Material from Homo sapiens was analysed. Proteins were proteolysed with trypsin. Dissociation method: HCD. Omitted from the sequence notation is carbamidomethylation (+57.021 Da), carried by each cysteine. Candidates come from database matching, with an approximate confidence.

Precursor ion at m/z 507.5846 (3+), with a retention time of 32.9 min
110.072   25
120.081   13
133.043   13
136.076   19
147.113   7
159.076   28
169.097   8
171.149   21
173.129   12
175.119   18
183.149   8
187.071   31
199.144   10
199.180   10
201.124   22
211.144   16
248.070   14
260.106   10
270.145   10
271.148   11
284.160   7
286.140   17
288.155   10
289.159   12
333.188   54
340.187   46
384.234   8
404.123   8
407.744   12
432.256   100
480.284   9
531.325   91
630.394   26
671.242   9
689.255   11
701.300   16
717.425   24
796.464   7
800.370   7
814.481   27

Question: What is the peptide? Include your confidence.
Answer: {"DAVCSSSPSVVVSAR": "99%"}

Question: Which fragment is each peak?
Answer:
imm C(cam): 133.043
a2: 159.076
int VV-CO: 171.149
y1: 175.119
b2: 187.071
int VV: 199.144
int CS: 248.070
int VC: 260.106
int PSV: 284.160
b3: 286.140
y3: 333.188
y8++: 407.744
y4: 432.256
y5: 531.325
y6: 630.394
b7-H2O: 689.255
y7: 717.425
y8-H2O: 796.464
y8: 814.481

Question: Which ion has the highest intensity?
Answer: The identity of the m/z 432.256 peak is y4: the last 4 residues (VSAR), charge 1+.